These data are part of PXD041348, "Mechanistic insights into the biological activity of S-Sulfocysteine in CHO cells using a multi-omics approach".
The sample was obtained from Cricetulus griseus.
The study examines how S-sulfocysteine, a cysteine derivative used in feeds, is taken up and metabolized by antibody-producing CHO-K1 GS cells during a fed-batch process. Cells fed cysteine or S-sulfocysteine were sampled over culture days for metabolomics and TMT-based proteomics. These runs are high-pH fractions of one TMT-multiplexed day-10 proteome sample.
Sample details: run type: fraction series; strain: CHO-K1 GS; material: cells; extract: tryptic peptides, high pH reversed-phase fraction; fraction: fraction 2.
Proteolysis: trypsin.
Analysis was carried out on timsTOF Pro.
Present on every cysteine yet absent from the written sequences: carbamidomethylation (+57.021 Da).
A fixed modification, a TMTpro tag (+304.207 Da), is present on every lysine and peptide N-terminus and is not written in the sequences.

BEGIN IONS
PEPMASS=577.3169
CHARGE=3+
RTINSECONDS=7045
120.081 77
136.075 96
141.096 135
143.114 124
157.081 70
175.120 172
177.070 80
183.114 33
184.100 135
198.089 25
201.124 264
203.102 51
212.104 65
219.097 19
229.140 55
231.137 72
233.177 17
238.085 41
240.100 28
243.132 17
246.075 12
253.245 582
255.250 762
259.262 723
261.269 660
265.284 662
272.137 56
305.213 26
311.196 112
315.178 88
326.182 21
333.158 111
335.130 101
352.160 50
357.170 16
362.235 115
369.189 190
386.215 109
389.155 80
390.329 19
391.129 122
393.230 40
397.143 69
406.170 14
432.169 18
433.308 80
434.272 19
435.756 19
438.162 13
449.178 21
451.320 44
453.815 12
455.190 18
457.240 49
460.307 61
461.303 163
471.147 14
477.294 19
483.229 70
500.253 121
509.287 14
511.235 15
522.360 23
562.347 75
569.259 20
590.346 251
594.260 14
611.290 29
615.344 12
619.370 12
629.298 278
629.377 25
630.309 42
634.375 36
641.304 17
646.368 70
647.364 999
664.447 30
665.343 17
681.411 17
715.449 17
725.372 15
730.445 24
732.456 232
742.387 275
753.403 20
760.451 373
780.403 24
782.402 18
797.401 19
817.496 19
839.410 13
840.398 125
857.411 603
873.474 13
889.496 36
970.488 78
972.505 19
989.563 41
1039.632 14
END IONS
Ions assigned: 175.120 is y(1), 386.215 is y(3), 500.253 is y(4), 629.298 is y(5), 742.387 is y(6), 857.411 is y(7), 970.488 is y(8), 362.235 is b(1), 461.303 is b(2), 590.346 is b(3), 647.364 is b(4), 760.451 is b(5), 272.137 is y(2)-NH3, 369.189 is y(3)-NH3, 483.229 is y(4)-NH3, 611.290 is y(5)-H2O, 839.410 is y(7)-H2O, 433.308 is a(2), 562.347 is a(3), 619.370 is a(4), 732.456 is a(5), 455.190 is internal ENPN, 305.213 is tag ion
Possible sequences:
1. GVEGLIDIENPNR | 99%
Modified residues: only the fixed ones
Calculated mass: 1728.9331 Da
Error: -2.4 ppm
Intensity explained: 39%
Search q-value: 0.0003
Stretches of unproven order: P11-N12